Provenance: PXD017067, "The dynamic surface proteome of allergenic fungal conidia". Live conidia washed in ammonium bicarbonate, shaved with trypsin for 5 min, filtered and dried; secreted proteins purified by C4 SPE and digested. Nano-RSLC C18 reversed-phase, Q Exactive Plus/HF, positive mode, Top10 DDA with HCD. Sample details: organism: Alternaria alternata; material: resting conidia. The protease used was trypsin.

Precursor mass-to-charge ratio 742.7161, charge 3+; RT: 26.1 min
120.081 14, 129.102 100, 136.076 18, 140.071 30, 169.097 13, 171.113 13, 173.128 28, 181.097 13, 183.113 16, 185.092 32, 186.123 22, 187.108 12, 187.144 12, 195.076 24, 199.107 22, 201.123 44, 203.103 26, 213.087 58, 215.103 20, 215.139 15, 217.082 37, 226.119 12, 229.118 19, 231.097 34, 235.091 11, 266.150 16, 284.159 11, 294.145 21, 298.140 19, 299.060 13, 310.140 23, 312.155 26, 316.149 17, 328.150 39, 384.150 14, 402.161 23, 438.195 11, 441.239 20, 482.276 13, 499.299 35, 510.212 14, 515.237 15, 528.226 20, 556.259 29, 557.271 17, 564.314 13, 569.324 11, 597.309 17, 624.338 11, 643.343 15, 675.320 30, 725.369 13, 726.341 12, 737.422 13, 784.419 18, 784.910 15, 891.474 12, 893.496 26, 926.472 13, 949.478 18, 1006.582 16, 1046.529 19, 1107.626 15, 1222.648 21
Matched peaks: 235.091 y2 +DT, 675.320 y6, 891.474 y17^2+, 231.097 b2 +ET, 217.082 y2-H2O, 213.087 b2-H2O, 312.155 b3-H2O, 528.226 b5-H2O, 203.103 a2, 298.140 internal-TVD-H2O, 310.140 internal-PTE-H2O, 316.149 internal-TVD, 328.150 internal-PTE, 556.259 internal-PTEID, 624.338 internal-PAKPTE
Peptide candidates:
1. ETVDTLSGRPQAPAKPTEIDT [85%]
Monoisotopic mass: 2225.1176 Da
Precursor mass error: +4.0 ppm
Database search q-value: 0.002
Source protein: ATP-dependent 6-phosphofructokinase (AA0117_g11589, A0A177DWL8)
Residues: 758-778
Observed mass: 2225.126 Da
Termini: one end was not made by the enzyme
Order not shown by the fragments: E1-T2, V3-D4, T5-K15, P16-I19, D20-T21